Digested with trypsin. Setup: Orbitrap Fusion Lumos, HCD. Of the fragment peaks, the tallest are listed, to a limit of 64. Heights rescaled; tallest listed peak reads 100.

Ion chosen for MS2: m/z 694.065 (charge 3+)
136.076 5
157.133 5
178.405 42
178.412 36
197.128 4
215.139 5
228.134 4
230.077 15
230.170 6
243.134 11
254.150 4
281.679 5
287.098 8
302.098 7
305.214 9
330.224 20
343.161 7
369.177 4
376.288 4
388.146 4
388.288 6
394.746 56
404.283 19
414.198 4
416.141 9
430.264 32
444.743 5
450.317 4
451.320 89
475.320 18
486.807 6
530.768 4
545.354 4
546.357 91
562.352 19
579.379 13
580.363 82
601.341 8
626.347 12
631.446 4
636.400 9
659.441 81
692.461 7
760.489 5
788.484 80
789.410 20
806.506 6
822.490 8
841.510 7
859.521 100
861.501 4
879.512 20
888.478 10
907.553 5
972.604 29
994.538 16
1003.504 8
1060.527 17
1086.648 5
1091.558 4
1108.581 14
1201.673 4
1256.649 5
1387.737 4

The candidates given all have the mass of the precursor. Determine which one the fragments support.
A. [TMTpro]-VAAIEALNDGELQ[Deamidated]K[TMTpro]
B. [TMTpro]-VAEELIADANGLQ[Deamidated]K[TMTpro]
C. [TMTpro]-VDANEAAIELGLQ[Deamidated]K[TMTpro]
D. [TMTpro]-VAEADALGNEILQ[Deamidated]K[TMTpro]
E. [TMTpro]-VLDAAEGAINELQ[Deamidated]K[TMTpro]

A = [TMTpro]-VAAIEALNDGELQ[Deamidated]K[TMTpro]. b and y ions that find a matching peak: 16 for A, 5 for B, 4 for C, 5 for D and 5 for E.

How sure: highly likely, 90%
What each peak is: b6 859.521, b3 546.357, y1 451.320, y2 580.363, b4 659.441, b5 788.484, b7 972.604, y5 879.512, b1 404.283, y2-H2O 562.352, b2 475.320, y6 994.538, internal ND 230.077, y7 1108.581, internal IE 243.134, internal NDGE 416.141, tag ion 305.214, internal NDG 287.098, y4 822.490, internal LND 343.161, internal DGE 302.098, b6-H2O 841.510, internal IE-CO 215.139, b8 1086.648, a5 760.489, internal LN 228.134, b11 1387.737, a4 631.446, y7-NH3 1091.558, a1 376.288, internal ALND 414.198, b9 1201.673, y5-H2O 861.501